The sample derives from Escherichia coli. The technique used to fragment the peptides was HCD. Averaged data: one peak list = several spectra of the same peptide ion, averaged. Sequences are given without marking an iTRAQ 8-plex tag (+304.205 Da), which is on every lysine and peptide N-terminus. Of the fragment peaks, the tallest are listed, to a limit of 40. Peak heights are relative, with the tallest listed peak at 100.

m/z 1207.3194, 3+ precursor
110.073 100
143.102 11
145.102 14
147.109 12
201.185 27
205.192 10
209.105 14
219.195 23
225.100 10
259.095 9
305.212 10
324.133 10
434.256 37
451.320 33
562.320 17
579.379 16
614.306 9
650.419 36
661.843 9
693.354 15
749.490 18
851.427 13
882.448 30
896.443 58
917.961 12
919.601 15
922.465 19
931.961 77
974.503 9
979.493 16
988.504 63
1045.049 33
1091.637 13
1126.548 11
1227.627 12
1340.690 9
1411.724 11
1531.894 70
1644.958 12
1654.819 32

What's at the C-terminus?
Lysine, symbol K.

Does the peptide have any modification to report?
No, none to report.

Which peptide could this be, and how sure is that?
EQMSAAGFTLAGADHAIIPVMLGDAVVAQK
Confidence: 99%
Alternative assignments: none close

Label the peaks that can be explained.
y1	451.320
y2	579.379
y3	650.419
y4	749.490
y6	919.601
y8	1091.637
y12	1531.894
y13	1644.958
b1	434.256
b2	562.320
b3	693.354
b5	851.427
b6	922.465
b7	979.493
b8	1126.548
b9	1227.627
b10	1340.690
b11	1411.724
b14	1654.819
b15(2+)	896.443
b16(2+)	931.961
b17(2+)	988.504
b18(2+)	1045.049
internal-HA	209.105
internal-ADH	324.133
imm H	110.073
intact tag	305.212

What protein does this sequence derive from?
2-amino-3-ketobutyrate coenzyme A ligase (kbl, P0AB77), residues 311 to 340.

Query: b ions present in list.
b1, b2, b3, b5, b6, b7, b8, b9, b10, b11, b14, b15, b16, b17 and b18.

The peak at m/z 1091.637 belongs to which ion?
m/z: 1091.637 | Ion: y8 | Description: the last 8 residues (GDAVVAQK), charge 1+

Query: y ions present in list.
y1, y2, y3, y4, y6, y8, y12 and y13.